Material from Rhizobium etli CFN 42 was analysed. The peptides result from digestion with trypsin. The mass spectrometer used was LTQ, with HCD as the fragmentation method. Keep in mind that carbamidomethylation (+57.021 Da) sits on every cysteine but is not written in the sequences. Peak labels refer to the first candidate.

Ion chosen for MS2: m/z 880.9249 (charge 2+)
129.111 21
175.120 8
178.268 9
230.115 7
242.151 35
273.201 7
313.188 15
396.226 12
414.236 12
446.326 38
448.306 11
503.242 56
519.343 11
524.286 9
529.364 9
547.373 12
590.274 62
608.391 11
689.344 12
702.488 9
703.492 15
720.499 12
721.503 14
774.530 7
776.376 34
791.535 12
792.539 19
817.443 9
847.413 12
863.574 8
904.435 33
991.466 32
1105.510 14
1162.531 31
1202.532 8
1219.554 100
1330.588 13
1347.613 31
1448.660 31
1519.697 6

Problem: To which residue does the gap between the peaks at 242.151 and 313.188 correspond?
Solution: The match is alanine (A): gap 71.037, residue mass 71.037.

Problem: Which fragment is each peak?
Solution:
y13	1219.55
y5	590.27
y4	503.24
b3	242.15
y7	776.38
y9	904.44
y10	991.47
y14	1347.61
y15	1448.66
y12	1162.53
b4	313.19
y11	1105.51
y14-NH3	1330.59
b5-H2O	396.23
b5	414.24
y8	847.41
y6	689.34
b6-H2O	524.29
y1	175.12
y13-NH3	1202.53
int TQ	230.12
y16	1519.70

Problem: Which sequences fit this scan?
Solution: GALATQGGNSGASVSPACR (near certain)

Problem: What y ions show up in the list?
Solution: y1, y4, y5, y6, y7, y8, y9, y10, y11, y12, y13, y14, y15 and y16.

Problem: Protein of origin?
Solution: Uncharacterized protein (RHE_CH01184, Q2KAZ7), residues 84 to 102.